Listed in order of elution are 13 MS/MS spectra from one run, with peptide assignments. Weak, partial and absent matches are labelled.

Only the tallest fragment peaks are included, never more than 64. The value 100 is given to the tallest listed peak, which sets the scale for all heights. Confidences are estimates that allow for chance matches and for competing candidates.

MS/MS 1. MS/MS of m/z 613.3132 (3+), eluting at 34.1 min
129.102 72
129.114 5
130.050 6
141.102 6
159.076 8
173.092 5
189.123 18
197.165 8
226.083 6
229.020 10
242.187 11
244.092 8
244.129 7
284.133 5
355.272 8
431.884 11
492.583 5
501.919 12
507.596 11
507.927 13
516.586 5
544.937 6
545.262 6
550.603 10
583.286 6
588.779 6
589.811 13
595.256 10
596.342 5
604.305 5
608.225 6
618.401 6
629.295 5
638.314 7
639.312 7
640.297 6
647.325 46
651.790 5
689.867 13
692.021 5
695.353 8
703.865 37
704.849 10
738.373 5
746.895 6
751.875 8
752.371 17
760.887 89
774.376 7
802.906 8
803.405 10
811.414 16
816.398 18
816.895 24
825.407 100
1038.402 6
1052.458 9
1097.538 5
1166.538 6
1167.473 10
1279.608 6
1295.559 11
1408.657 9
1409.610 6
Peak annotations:
* 189.123 = y2
* 242.187 = b2
* 355.272 = b3
* 589.811 = b10++
* 647.325 = b11++
* 703.865 = b12++
* 760.887 = b13++
* 825.407 = b14++
* 638.314 = b11-H2O++
* 695.353 = b12-NH3++
* 751.875 = b13-H2O++
* 752.371 = b13-NH3++
* 816.398 = b14-H2O++
* 816.895 = b14-NH3++
* 226.083 = NE-H2O internal
* 244.092 = NE internal
* 244.129 = KD internal
Candidates:
  KIIKDGEQHEDLNEVA	good

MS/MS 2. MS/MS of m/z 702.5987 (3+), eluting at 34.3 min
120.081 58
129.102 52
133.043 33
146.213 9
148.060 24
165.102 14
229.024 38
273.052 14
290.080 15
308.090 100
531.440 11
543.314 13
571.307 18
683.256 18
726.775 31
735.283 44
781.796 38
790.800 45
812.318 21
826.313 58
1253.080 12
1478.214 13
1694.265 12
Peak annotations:
* 148.060 = y1
* 308.090 = y2
* 683.256 = b12++
* 726.775 = b13++
* 790.800 = b14++
* 826.313 = b15++
* 290.080 = y2-H2O
* 781.796 = b14-H2O++
* 120.081 = F immonium
* 133.043 = C(cam) immonium
Candidates:
  KYSDASDC[Carbamidomethyl]HGEDSQAFC[Carbamidomethyl]E	good

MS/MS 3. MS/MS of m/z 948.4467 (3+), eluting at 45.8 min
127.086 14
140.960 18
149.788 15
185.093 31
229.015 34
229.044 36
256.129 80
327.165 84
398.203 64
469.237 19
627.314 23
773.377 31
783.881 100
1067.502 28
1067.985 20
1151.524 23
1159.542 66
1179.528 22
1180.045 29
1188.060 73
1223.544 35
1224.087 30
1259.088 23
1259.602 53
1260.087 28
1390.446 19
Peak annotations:
* 627.314 = y11++
* 783.881 = y14++
* 1067.502 = y21++
* 1159.542 = y23++
* 1188.060 = y24++
* 1259.088 = y26++
* 185.093 = b2
* 256.129 = b3
* 327.165 = b4
* 398.203 = b5
* 469.237 = b6
* 1179.528 = y24-NH3++
Candidates:
  [Acetyl]-AAAAAAGPSPGSGPGDSPEGPEGEAPERRR	good

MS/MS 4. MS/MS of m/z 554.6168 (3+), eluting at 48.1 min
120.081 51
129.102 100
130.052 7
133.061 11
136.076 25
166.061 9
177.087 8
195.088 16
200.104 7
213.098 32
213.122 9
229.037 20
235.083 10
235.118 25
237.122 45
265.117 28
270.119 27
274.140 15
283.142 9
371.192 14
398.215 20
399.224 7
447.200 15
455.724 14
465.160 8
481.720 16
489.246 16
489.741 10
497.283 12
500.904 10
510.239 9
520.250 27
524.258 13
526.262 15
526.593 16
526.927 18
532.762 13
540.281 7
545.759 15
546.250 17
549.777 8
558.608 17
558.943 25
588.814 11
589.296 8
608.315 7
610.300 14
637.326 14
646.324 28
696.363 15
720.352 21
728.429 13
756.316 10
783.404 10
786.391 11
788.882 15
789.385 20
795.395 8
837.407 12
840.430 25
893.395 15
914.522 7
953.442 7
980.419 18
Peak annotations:
* 177.087 = y2
* 274.140 = y3
* 371.192 = y4
* 728.429 = b7
* 914.522 = b9
* 588.814 = b11++
* 646.324 = b12++
* 637.326 = b12-H2O++
* 120.081 = F immonium
Candidates:
  KLKGEATVSFDDPPSA	good

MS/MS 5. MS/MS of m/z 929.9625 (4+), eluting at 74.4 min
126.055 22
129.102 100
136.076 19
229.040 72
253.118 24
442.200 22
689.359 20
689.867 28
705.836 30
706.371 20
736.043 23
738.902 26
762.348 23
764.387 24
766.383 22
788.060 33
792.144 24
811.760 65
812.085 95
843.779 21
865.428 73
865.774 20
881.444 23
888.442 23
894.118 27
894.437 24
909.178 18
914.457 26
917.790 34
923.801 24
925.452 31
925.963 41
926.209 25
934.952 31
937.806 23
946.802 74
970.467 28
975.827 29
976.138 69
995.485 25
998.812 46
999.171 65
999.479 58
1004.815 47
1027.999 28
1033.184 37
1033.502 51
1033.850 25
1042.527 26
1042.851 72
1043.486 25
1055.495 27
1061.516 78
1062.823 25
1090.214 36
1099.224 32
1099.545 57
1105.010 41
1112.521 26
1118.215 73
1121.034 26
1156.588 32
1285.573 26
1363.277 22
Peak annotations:
* 442.200 = y4
* 934.952 = y17++
* 999.479 = y18++
* 1027.999 = y19++
* 1121.034 = y20++
* 881.444 = b8
* 689.359 = b13++
* 738.902 = b14++
* 925.963 = y17-H2O++
* 1112.521 = y20-NH3++
* 925.452 = precursor-H2O++++
* 136.076 = Y immonium
* 689.867 = b13++ M+1
Candidates:
  KSGTRVDHQTGPIVWGEPGTNGQHAFYQLIHQGT	tentative

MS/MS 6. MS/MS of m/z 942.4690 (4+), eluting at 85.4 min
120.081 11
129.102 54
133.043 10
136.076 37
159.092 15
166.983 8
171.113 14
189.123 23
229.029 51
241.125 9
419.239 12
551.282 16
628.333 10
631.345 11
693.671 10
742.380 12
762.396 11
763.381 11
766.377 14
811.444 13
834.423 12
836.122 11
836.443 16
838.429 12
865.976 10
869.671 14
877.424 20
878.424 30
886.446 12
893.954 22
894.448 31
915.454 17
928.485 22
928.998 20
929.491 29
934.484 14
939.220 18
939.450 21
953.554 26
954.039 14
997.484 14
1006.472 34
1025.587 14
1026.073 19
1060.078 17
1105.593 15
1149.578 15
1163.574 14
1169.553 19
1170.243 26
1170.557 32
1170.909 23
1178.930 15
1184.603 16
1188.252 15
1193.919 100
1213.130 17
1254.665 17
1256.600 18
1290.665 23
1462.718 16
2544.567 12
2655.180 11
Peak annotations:
* 189.123 = y2
* 631.345 = y7
* 762.396 = y8
* 877.424 = y9
* 1006.472 = y10
* 928.485 = b8
* 811.444 = b14++
* 171.113 = y2-H2O
* 1290.665 = b24-H2O++
* 133.043 = C(cam) immonium
* 136.076 = Y immonium
* 159.092 = W immonium
Candidates:
  KVAEKEGWPLDIRVGLIGSC[Carbamidomethyl]TNSSYEDMGRSAAVA	tentative

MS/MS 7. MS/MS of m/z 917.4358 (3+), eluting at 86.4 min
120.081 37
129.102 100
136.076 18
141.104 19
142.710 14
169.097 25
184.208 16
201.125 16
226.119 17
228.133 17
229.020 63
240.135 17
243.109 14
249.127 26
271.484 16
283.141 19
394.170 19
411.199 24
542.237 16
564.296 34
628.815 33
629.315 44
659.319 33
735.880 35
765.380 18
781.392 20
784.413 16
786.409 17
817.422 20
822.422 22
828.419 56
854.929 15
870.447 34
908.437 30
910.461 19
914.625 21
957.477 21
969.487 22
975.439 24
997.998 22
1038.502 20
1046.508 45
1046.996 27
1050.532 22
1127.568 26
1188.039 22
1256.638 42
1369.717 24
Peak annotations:
* 249.127 = y2
* 659.319 = y6
* 629.315 = b5
* 870.447 = b7
* 957.477 = b8
* 1127.568 = b10
* 564.296 = b10++
* 1256.638 = b11
* 628.815 = b11++
* 1369.717 = b12
* 735.880 = b13++
* 828.419 = b15++
* 908.437 = b16++
* 1046.508 = b18++
* 141.104 = PA-CO internal
* 169.097 = PA internal
* 201.125 = LS internal
* 243.109 = NQ internal
* 283.141 = PAN internal
* 411.199 = PANQ internal
* 542.237 = PANQM internal
* 120.081 = F immonium
* 136.076 = Y immonium
Candidates:
  KAYHEQLSVAEITNAC[Carbamidomethyl]FEPANQMV	good

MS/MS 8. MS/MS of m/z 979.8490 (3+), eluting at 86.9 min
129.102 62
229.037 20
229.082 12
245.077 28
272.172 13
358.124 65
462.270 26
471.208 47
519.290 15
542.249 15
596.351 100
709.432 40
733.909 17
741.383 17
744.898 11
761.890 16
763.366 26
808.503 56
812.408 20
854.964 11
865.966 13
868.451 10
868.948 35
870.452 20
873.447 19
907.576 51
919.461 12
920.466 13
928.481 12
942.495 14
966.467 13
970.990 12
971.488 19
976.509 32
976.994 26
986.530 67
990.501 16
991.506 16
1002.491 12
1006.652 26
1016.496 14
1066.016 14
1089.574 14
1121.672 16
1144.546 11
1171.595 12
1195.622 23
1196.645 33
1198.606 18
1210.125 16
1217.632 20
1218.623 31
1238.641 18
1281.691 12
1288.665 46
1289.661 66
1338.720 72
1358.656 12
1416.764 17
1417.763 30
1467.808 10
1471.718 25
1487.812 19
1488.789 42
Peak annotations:
* 272.172 = y2
* 596.351 = y6
* 709.432 = y7
* 808.503 = y8
* 907.576 = y9
* 1006.652 = y10
* 1121.672 = y11
* 1281.691 = y12
* 1338.720 = y13
* 733.909 = y14++
* 870.452 = y16++
* 976.509 = y18++
* 1210.125 = y22++
* 1238.641 = y23++
* 462.270 = b4
* 519.290 = b5
* 873.447 = b8
* 986.530 = b9
* 1198.606 = b11
* 1358.656 = b12
* 1471.718 = b13
* 966.467 = b17++
* 1171.595 = b21++
* 919.461 = y17-NH3++
Candidates:
  KGYLGPEQLPDC[Carbamidomethyl]LKGC[Carbamidomethyl]DVVVIPAGVPR	firm

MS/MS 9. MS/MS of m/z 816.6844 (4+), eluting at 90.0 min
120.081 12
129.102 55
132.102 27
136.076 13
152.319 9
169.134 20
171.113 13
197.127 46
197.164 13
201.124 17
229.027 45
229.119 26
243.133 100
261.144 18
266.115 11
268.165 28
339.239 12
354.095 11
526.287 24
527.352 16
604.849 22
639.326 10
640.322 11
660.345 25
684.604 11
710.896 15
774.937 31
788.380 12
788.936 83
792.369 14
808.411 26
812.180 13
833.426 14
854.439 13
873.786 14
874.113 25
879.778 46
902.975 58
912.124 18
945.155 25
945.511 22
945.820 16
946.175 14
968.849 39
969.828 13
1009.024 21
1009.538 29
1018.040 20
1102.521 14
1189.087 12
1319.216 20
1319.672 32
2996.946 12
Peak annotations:
* 132.102 = y1
* 261.144 = y2
* 527.352 = b5
* 604.849 = b11++
* 710.896 = b13++
* 788.936 = b15++
* 526.287 = b15+++
* 902.975 = b17++
* 1009.024 = b19++
* 879.778 = b24+++
* 912.124 = b25+++
* 945.155 = b26+++
* 968.849 = b27+++
* 243.133 = y2-H2O
* 812.180 = precursor-H2O++++
* 169.134 = VP-CO internal
* 171.113 = LG internal
* 197.127 = VP internal
* 201.124 = SL internal
* 229.119 = VE internal
* 268.165 = PVA internal
* 136.076 = Y immonium
Candidates:
  KSVVLMSHLGRPDGVPMPDKYSLEPVAVEL	good

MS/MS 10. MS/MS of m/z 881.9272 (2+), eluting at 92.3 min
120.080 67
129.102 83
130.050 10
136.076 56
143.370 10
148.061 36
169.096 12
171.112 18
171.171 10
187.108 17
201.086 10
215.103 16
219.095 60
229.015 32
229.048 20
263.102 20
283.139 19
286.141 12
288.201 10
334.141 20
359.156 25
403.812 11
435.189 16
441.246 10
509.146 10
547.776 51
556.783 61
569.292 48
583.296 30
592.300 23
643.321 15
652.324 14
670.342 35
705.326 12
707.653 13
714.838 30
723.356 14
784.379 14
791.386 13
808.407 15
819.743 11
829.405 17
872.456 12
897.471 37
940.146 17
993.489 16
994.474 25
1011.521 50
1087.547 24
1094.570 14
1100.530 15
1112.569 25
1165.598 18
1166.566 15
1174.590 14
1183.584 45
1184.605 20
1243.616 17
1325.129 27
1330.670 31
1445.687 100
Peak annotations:
* 148.061 = y1
* 219.095 = y2
* 359.156 = b3
* 569.292 = b5
* 670.342 = b6
* 784.379 = b7
* 897.471 = b8
* 1011.521 = b9
* 1112.569 = b10
* 556.783 = b10++
* 1183.584 = b11
* 592.300 = b11++
* 1330.670 = b12
* 1445.687 = b13
* 723.356 = b13++
* 808.407 = b15++
* 130.050 = y1-H2O
* 201.086 = y2-H2O
* 652.324 = b6-H2O
* 993.489 = b9-H2O
* 994.474 = b9-NH3
* 547.776 = b10-H2O++
* 1165.598 = b11-H2O
* 1166.566 = b11-NH3
* 583.296 = b11-H2O++
* 714.838 = b13-NH3++
* 171.112 = VA internal
* 187.108 = DV-CO internal
* 215.103 = DV internal
* 263.102 = FD internal
* 286.141 = DVA internal
* 334.141 = AFD internal
* 435.189 = TAFD internal
* 120.080 = F immonium
Candidates:
  KDDPLTNLNTAFDVAE	firm

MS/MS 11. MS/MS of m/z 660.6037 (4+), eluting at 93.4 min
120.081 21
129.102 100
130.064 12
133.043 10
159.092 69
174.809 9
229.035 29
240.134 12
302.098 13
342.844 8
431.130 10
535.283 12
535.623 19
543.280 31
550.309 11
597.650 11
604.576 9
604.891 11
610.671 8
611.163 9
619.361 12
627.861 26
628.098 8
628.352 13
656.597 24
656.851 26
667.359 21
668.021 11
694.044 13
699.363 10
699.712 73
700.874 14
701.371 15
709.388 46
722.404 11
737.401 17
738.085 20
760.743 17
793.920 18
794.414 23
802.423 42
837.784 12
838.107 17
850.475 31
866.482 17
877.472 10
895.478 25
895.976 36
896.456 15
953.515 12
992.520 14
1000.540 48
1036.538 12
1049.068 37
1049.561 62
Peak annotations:
* 627.861 = y10++
* 709.388 = y11++
* 802.423 = y12++
* 535.283 = y12+++
* 895.478 = y13++
* 1000.540 = y15++
* 667.359 = y15+++
* 1049.068 = y16++
* 699.712 = y16+++
* 737.401 = y17+++
* 837.784 = y20+++
* 543.280 = b5
* 850.475 = b8
* 1036.538 = b9
* 700.874 = y11-NH3++
* 793.920 = y12-NH3++
* 240.134 = b2-H2O
* 302.098 = EGD internal
* 159.092 = W immonium
* 535.623 = y12+++ M+1
* 701.371 = y11-NH3++ M+1
* 895.976 = y13++ M+1
* 1049.561 = y16++ M+1
Candidates:
  KEGDLPPLWWYIVTRPRERPM	good

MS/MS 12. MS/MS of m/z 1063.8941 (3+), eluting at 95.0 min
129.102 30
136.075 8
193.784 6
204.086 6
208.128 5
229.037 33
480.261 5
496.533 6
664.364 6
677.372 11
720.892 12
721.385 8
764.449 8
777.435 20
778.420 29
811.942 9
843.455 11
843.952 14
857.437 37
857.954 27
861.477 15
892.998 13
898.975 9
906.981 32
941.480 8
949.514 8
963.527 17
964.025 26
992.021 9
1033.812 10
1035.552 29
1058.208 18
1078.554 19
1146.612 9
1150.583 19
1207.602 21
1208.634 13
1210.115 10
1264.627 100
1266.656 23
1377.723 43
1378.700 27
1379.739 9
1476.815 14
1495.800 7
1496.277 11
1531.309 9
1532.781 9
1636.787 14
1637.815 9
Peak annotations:
* 677.372 = y6
* 778.420 = y7
* 1035.552 = y10
* 1150.583 = y11
* 1207.602 = y12
* 1264.627 = y13
* 1377.723 = y14
* 1636.787 = y16
* 1210.115 = y23++
* 1266.656 = y24++
* 1531.309 = y29++
* 720.892 = b13++
* 777.435 = b14++
* 857.437 = b15++
* 906.981 = b16++
* 963.527 = b17++
* 992.021 = b18++
* 1208.634 = b11-NH3
* 1058.208 = precursor-NH3+++
* 964.025 = b17++ M+1
Candidates:
  KAAC[Carbamidomethyl]NLLQRGITNLC[Carbamidomethyl]VIGGDGSLTGANLFR	good

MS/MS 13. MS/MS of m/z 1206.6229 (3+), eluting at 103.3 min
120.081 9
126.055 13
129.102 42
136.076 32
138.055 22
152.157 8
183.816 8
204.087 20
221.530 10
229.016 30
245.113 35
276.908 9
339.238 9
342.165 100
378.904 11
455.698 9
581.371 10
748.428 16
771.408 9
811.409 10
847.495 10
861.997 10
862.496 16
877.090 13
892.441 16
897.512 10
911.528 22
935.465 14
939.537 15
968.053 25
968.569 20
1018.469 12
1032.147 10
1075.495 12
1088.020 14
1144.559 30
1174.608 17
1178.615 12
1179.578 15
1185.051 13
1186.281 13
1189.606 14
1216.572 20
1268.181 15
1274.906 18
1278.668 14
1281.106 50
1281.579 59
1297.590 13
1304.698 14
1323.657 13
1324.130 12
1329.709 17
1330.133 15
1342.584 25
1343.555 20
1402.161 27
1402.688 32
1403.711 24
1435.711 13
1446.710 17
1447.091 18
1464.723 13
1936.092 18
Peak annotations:
* 245.113 = y2
* 342.165 = y3
* 339.238 = b3
* 581.371 = b5
* 939.537 = b9
* 748.428 = b15++
* 861.997 = b17++
* 911.528 = b18++
* 968.053 = b19++
* 120.081 = F immonium
* 136.076 = Y immonium
* 862.496 = b17++ M+1
Candidates:
  KPLLESGTLGTKGNVQVVIPFLTESYSSSQDPPE	good

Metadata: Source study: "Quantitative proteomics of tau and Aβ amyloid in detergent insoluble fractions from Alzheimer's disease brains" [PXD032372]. Origin (species): Homo sapiens. Sample details: material: frontal cortex; clinical group: Alzheimer's disease. Protein digestion was performed with Lys-N. Precursors were fragmented using HCD; instrument: Orbitrap Eclipse.